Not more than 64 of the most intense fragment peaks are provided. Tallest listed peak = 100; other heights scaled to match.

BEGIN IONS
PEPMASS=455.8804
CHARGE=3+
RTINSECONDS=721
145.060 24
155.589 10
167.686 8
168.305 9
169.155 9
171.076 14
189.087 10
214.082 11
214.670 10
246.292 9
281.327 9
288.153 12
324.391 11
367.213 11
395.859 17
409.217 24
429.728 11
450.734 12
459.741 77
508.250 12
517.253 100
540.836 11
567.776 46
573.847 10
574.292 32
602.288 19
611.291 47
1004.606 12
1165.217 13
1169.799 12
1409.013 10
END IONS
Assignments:
- 574.292: y6
- 409.217: y8^2 +SR
- 459.741: y9^2 +T
- 517.253: y10^2 +D
- 567.776: y11^2 +T
- 611.291: y12^2 +S
- 145.060: b2 +GS
- 450.734: y9-18^2
- 508.250: y10-18^2
- 602.288: y12-18^2
- 214.082: b3-18
- 171.076: int. ST-18
- 189.087: int. ST
Sequence: GSSTDTSRPSTGGR
Reliability: 90%
Formula: C51H88N20O24
Monoisotopic mass: 1364.6280 Da
Mass error: -6.3 ppm
Bond coverage: 6 of 13
Observed mass: 1364.619 Da
Order not fixed by the main ion series: G1-S2, S7-R8, P9-R14

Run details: Sample source (organism): Marchantia polymorpha. Proteolysis: trypsin. These are HCD spectra acquired on Orbitrap Exploris 480.